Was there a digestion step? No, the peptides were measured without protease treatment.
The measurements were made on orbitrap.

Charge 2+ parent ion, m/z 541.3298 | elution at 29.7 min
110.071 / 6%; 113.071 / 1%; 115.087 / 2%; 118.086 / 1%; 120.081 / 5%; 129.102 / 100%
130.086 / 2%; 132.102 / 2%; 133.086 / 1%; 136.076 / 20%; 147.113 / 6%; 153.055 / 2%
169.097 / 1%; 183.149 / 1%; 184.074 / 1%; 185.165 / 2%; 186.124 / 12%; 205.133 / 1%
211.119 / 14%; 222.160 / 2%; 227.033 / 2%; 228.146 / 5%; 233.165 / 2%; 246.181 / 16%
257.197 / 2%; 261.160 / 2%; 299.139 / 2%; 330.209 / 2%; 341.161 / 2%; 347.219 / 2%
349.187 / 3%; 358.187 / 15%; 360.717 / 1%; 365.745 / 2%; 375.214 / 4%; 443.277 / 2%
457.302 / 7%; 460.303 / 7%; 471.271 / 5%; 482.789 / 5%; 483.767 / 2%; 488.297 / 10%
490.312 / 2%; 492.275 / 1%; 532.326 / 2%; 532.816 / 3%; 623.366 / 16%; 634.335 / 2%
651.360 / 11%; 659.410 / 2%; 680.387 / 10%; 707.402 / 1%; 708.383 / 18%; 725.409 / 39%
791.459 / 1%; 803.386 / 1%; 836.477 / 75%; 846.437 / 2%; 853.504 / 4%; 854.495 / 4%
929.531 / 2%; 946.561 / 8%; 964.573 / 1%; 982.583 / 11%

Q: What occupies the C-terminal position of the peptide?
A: Valine, written V.

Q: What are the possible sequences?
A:
  ARFLYGKKV (firm, 99%)

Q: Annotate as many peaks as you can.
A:
* 118.086 = y1
* 120.081 = imm. F
* 136.076 = imm. Y
* 186.124 = internal-GK
* 211.119 = b2-NH3
* 228.146 = b2
* 233.165 = internal-FL-CO
* 246.181 = y2
* 257.197 = internal-KK
* 261.160 = internal-FL
* 347.219 = a3
* 349.187 = internal-YGK
* 358.187 = b3-NH3
* 375.214 = b3
* 460.303 = a4
* 471.271 = b4-NH3
* 482.789 = b8^2
* 488.297 = b4
* 532.326 = precursor-H2O^2
* 532.816 = precursor-NH3^2
* 623.366 = a5
* 634.335 = b5-NH3
* 651.360 = b5
* 680.387 = a6
* 708.383 = b6
* 836.477 = b7
* 946.561 = b8-H2O
* 964.573 = b8

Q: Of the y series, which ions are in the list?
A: y1 and y2.

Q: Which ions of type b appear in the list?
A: b2, b3, b4, b5, b6, b7 and b8.